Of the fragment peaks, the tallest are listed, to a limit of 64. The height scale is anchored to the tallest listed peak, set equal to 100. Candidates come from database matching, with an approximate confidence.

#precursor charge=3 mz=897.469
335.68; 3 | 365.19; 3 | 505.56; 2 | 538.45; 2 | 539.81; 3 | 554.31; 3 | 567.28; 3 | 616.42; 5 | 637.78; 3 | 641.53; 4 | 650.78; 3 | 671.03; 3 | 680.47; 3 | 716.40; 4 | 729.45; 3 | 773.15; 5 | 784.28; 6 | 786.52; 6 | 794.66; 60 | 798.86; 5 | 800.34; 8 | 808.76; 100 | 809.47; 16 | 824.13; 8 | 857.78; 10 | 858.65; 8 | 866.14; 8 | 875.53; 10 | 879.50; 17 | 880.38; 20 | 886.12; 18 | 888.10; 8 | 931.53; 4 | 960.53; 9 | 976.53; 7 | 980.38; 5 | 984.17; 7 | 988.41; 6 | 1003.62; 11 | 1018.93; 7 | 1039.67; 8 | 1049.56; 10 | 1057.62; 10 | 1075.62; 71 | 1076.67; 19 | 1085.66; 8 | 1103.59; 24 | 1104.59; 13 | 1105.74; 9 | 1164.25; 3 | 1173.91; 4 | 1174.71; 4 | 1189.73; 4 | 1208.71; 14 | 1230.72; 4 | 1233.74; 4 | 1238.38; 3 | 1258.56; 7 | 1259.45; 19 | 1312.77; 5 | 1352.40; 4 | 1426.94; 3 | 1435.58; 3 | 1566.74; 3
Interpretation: LDDGTTLFLVPPS(fo)DFLTDVLQVTR 35%
Neutral mass: 2689.385 Da
Ion assignments: 616.42 y5; 716.40 b7; 808.76 y14^2; 824.13 b15^2; 857.78 y15^2; 880.38 b16^2; 931.53 y8; 976.53 b9; 1057.62 b10-18; 1075.62 b10; 1076.67 b10 M+1; 1085.66 b20-18^2; 1258.56 b23^2

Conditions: The sample derives from Arabidopsis thaliana. The enzyme used for digestion was trypsin. Data acquired on LTQ Orbitrap Velos. Low-resolution MS/MS; allow 0.5 m/z on fragment masses.